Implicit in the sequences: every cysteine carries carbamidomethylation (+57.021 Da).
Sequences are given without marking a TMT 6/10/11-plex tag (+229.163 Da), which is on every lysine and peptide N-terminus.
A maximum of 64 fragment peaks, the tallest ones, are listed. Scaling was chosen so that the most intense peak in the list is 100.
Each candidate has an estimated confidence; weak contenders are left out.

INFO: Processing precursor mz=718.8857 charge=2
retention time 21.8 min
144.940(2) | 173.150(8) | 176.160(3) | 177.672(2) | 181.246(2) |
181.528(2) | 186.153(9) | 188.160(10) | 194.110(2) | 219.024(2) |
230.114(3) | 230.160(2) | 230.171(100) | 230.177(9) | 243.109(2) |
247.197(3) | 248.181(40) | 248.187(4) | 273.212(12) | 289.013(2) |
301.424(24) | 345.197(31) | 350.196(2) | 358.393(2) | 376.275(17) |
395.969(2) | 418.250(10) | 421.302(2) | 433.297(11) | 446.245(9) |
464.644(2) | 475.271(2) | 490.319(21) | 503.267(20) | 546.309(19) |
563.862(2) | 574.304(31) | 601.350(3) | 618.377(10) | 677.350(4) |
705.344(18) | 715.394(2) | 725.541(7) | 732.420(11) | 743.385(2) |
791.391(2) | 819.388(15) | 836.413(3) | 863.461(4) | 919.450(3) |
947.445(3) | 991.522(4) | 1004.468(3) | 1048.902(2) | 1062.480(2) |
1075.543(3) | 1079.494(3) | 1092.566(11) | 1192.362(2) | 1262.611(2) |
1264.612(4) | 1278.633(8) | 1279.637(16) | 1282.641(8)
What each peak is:
* 230.17 = intact tag
* 574.30 = b(4)+
* 345.20 = b(1)+
* 490.32 = y(3)+
* 503.27 = b(3)+
* 546.31 = a(4)+
* 705.34 = b(5)+
* 376.28 = y(1)+
* 819.39 = b(6)+
* 1092.57 = y(9)+
* 732.42 = y(5)+
* 433.30 = y(2)+
* 418.25 = a(2)+
* 618.38 = y(4)+
* 446.25 = b(2)+
* 863.46 = y(6)+
* 991.52 = y(8)+
* 677.35 = a(5)+
* 947.45 = b(7)+
* 230.11 = internal TGA
* 1075.54 = y(9)-NH3+
* 601.35 = y(4)-NH3+
* 1004.47 = b(8)+
* 919.45 = a(7)+
* 475.27 = a(3)+
* 791.39 = a(6)+
* 715.39 = y(5)-NH3+
* 243.11 = internal NQ
Sequence: DTGAMNQGGK (prob. 0.99)
Error: +5.1 ppm
Explained intensity: 64%
Backbone bonds with an ion: 9 of 9
Species: Mus musculus
Precursor neutral mass: 1435.757 Da
Residues whose order the peaks leave open: none

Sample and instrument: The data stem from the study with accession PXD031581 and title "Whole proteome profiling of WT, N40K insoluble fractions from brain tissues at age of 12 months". The biological material was derived from Mus musculus. The sample: run type: fraction series; material: hippocampus; time: 12 months of age; extract: RIPA-insoluble fraction (8 M urea, 2% SDS); tmt mix: wild type and N40K transgenic; fraction: 35. Proteins were cut into peptides with trypsin. Acquisition: HCD on Q Exactive HF.